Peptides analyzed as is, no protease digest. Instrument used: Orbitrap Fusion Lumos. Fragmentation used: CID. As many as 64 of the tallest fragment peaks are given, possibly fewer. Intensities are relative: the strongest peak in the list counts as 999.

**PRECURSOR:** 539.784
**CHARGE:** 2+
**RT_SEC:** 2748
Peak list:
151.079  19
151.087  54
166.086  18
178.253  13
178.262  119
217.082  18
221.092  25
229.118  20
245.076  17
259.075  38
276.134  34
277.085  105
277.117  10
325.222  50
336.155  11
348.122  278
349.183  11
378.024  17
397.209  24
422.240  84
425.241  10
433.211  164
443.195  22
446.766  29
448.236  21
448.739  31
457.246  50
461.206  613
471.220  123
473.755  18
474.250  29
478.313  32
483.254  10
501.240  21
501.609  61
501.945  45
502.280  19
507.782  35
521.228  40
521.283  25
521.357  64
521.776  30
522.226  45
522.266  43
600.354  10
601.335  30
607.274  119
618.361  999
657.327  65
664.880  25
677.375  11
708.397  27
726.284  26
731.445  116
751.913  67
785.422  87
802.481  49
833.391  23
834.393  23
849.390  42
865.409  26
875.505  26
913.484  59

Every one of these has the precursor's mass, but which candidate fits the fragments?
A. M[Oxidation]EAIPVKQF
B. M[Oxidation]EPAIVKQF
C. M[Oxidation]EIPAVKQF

Candidate A, M[Oxidation]EAIPVKQF. Matches among the b and y ions: 12 for A, 8 for B and 8 for C.

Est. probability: 99%
Ion assignments:
| m/z | ion |
|---|---|
| 166.09 | y1 |
| 259.08 | b2-H2O |
| 276.13 | y2-H2O |
| 277.09 | b2 |
| 277.12 | y2-NH3 |
| 325.22 | int. PVK |
| 348.12 | b3 |
| 397.21 | b4-CH4SO |
| 422.24 | y3 |
| 433.21 | a4 |
| 443.20 | b4-H2O |
| 448.24 | b8-H2O++ |
| 457.25 | b8++ |
| 461.21 | b4 |
| 507.78 | p-CH4SO++ |
| 601.34 | y5-NH3 |
| 618.36 | y5 |
| 657.33 | b6 |
| 731.45 | y6 |
| 785.42 | b7 |
| 802.48 | y7 |
| 913.48 | b8 |